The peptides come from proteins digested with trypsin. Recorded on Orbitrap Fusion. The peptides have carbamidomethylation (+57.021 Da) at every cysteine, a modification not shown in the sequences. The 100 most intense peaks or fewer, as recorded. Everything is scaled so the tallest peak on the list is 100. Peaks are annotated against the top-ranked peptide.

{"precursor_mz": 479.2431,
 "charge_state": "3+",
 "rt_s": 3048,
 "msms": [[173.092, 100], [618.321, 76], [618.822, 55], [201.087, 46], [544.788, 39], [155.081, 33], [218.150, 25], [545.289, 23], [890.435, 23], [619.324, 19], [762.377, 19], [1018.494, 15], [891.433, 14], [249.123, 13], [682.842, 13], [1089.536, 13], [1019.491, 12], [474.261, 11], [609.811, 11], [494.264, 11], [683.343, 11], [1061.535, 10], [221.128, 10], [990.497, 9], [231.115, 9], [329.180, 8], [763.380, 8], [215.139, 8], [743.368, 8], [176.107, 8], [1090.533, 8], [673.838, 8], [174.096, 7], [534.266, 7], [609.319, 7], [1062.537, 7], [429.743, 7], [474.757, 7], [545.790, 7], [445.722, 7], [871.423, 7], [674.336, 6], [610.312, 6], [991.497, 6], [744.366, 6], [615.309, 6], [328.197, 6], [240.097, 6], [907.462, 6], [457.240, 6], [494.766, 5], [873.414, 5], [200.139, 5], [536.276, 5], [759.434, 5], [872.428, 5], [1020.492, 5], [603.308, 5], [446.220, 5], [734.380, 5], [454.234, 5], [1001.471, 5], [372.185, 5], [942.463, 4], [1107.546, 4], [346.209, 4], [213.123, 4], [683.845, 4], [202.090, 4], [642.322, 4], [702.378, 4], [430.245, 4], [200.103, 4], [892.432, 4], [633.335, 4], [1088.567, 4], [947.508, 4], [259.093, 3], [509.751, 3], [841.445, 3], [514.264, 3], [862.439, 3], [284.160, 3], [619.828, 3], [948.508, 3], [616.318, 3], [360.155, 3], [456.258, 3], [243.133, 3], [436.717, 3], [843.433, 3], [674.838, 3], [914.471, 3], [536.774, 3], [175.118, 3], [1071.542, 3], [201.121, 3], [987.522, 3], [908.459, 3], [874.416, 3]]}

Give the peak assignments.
[(218.150, "y2"), (346.209, "y3"), (603.308, "y5"), (702.378, "y6"), (429.743, "y7^2"), (987.522, "y8"), (494.264, "y8^2"), (1088.567, "y9"), (544.788, "y9^2"), (618.321, "y10^2"), (682.842, "y11^2"), (201.087, "b2"), (200.139, "y2-H2O"), (201.121, "y2-NH3"), (328.197, "y3-H2O"), (329.180, "y3-NH3"), (456.258, "y4-H2O"), (457.240, "y4-NH3"), (841.445, "y7-NH3"), (1071.542, "y9-NH3"), (536.276, "y9-NH3^2"), (609.319, "y10-H2O^2"), (609.811, "y10-NH3^2"), (673.838, "y11-H2O^2"), (173.092, "a2"), (200.103, "int(QA)"), (221.128, "int(FT-CO)"), (249.123, "int(FT)"), (514.264, "int(ERVE)"), (534.266, "int(FTER)"), (174.096, "a2 M+1"), (202.090, "b2 M+1"), (430.245, "y7^2 M+1"), (494.766, "y8^2 M+1"), (536.774, "y9-NH3^2 M+1"), (545.289, "y9^2 M+1"), (545.790, "y9^2 M+2"), (610.312, "y10-NH3^2 M+1"), (618.822, "y10^2 M+1"), (619.324, "y10^2 M+2"), (619.828, "y10^2 M+3"), (674.336, "y11-H2O^2 M+1"), (674.838, "y11-H2O^2 M+2"), (683.343, "y11^2 M+1"), (683.845, "y11^2 M+2")]

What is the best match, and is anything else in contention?
AEFTERVEQQAK
ID confidence: 0.99
Other possibilities: none

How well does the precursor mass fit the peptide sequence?
Calculation gives m/z 479.2440, hence an error of -2.0 ppm.

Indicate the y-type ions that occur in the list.
y2, y3, y5, y6, y7, y8, y9, y10 and y11.

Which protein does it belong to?
cysteine-S-conjugate beta-lyase (SPO3220, Q5LNI4, Ruegeria pomeroyi), residues 336 to 347.

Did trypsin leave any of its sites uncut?
Total missed: 1 (after R6).